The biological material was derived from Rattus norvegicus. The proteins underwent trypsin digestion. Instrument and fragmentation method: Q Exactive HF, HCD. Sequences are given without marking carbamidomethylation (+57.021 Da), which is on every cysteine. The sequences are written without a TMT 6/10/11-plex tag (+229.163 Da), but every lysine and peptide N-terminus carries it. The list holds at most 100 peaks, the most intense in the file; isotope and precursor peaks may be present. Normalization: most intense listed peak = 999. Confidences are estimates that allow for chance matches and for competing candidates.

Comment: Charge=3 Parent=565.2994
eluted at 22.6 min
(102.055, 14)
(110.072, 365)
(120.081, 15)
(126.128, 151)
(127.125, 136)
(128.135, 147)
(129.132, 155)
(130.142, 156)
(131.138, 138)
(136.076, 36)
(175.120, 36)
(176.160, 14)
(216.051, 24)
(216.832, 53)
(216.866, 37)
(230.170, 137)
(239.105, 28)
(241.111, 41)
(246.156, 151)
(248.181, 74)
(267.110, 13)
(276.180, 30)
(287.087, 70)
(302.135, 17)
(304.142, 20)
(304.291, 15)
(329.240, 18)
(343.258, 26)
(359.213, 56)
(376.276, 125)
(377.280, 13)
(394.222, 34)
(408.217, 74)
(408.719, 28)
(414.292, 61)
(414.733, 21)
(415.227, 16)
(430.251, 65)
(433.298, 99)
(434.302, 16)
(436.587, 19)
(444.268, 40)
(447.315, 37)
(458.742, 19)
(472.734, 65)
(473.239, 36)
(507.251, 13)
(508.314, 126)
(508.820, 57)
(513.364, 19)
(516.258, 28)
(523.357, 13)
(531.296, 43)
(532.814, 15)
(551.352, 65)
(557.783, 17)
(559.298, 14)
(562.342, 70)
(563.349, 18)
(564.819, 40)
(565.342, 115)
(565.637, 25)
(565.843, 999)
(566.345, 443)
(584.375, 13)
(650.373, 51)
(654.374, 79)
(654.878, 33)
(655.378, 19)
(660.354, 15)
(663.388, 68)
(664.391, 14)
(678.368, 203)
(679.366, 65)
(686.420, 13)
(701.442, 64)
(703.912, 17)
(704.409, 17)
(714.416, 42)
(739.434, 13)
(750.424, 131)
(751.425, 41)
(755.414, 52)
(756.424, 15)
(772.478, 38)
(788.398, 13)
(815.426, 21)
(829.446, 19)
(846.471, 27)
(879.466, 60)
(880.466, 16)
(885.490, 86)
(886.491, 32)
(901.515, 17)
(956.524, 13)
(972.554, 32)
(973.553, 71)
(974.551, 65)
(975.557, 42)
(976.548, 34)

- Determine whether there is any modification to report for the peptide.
  Negative.

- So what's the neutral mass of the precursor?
  1692.876 Da, the result of (m/z minus 1.00728) times 3.

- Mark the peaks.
  376.276 -> y1 | 433.298 -> y2 | 562.342 -> y3 | 663.388 -> y4 | 750.424 -> y5 | 879.466 -> y6 | 329.240 -> b1 | 444.268 -> b2 | 531.296 -> b3 | 678.368 -> b4 | 815.426 -> b5 | 408.217 -> b5++ | 472.734 -> b6++ | 516.258 -> b7++ | 660.354 -> b4-H2O | 507.251 -> b7-H2O++ | 650.373 -> a4 | 559.298 -> prec-H2O+++ | 102.055 -> E immonium | 110.072 -> H immonium | 120.081 -> F immonium | 230.170 -> cleaved tag | 126.128 -> reporter ion | 127.125 -> reporter ion | 128.135 -> reporter ion | 129.132 -> reporter ion | 130.142 -> reporter ion | 131.138 -> reporter ion | 377.280 -> y1 13C | 408.719 -> b5++ 13C | 434.302 -> y2 13C | 473.239 -> b6++ 13C | 563.349 -> y3 13C | 664.391 -> y4 13C | 679.366 -> b4 13C | 751.425 -> y5 13C | 880.466 -> y6 13C

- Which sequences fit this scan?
  VDSFHESTEGK
Posterior probability: 99%